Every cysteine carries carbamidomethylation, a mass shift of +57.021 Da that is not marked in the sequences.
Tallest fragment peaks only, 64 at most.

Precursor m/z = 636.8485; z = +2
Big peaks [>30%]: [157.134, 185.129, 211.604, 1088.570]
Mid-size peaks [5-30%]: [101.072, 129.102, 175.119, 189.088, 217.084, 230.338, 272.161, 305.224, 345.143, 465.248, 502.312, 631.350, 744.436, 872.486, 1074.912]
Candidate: AISEQLEQAKR (99%)
Elemental formula: C53H93N17O19; Mass error: -0.7 ppm; Intensity explained: 79%; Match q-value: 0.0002; Organism: Cupriavidus necator; Observed mass: 1271.682 Da
Labelled peaks: 101.072 is imm. Q, 157.134 is a2, 175.119 is y1, 185.129 is b2, 189.088 is internal SE-CO, 217.084 is internal SE, 272.161 is b3, 345.143 is internal SEQ, 502.312 is y4, 631.350 is y5, 744.436 is y6, 872.486 is y7, 1088.570 is y9

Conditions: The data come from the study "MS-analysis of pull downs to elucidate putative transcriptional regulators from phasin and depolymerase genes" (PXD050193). organism=Cupriavidus necator H16. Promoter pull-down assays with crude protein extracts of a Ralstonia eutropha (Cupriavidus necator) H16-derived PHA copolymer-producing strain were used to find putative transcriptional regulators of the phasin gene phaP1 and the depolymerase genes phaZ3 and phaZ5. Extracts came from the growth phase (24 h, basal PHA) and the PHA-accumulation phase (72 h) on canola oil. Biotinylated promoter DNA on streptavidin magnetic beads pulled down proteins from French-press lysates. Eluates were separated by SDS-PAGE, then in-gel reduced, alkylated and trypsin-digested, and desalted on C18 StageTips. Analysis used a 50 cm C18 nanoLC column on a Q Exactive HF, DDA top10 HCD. The sample: strain: Re2058/pCB113 (derived from H16); material: promoter pull-down eluate from crude protein extract; medium: mineral salts medium with canola oil and urea; treatment: promoter DNA pull-down. Proteolytic enzyme: trypsin. MS used: Q Exactive HF. Note that fragments of known charge are reported as if singly charged.